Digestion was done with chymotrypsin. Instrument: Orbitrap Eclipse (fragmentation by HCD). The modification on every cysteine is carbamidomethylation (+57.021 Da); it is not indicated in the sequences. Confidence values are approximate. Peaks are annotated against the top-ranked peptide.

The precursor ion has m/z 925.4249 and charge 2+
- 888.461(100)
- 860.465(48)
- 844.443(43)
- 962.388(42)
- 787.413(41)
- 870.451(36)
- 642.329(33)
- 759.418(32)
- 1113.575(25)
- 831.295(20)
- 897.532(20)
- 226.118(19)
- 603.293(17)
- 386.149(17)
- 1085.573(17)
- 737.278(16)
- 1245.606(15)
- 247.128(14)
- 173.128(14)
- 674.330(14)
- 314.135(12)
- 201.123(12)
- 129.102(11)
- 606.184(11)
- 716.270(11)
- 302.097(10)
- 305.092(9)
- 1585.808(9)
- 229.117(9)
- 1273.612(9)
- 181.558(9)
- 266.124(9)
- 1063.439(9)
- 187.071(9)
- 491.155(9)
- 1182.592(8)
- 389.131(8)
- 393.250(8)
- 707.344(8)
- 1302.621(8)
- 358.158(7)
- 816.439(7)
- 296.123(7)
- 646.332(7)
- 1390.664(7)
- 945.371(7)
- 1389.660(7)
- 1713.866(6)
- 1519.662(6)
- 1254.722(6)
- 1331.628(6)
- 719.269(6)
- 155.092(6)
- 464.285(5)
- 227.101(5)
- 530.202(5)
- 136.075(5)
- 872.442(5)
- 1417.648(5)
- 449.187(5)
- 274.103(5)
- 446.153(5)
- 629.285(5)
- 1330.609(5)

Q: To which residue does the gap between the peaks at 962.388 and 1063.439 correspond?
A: The spacing of 101.051 matches threonine (T), whose residue mass is 101.048.

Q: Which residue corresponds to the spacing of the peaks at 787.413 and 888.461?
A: The spacing comes out at 101.048. That corresponds to threonine (T), residue mass 101.048.

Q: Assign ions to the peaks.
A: a2 at 173.128 | GE internal at 187.071 | b2 at 201.123 | PQ internal at 226.118 | y2-H2O at 229.117 | y2 at 247.128 | SGE internal at 274.103 | GED internal at 302.097 | CGS internal at 305.092 | y3-H2O at 358.158 | PQC internal at 386.149 | SGED internal at 389.131 | PQCGS internal at 530.202 | b5 at 603.293 | a6 at 646.332 | b6 at 674.330 | y7-H2O at 719.269 | y7 at 737.278 | a7 at 759.418 | b7 at 787.413 | a8 at 860.465 | b8-H2O at 870.451 | b8 at 888.461 | y9-NH3 at 945.371 | y9 at 962.388 | y10 at 1063.439 | a10 at 1085.573 | b10 at 1113.575 | a11 at 1245.606 | b11 at 1273.612 | a12 at 1302.621 | b12 at 1330.609 | a13 at 1389.660 | a13 M+1 at 1390.664 | b13 at 1417.648

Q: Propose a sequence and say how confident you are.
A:
1. SLMDRALTPQCGSGEDL [near certain]

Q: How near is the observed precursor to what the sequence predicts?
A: Since the calculated m/z is 925.4246, the error works out to +0.4 ppm.

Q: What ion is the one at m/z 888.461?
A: m/z 888.461 corresponds to b8, i.e. the first 8 residues (SLMDRALT), charge 1+.

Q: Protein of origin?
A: Endonuclease domain-containing 1 protein (ENDOD1, O94919), residues 180 to 196.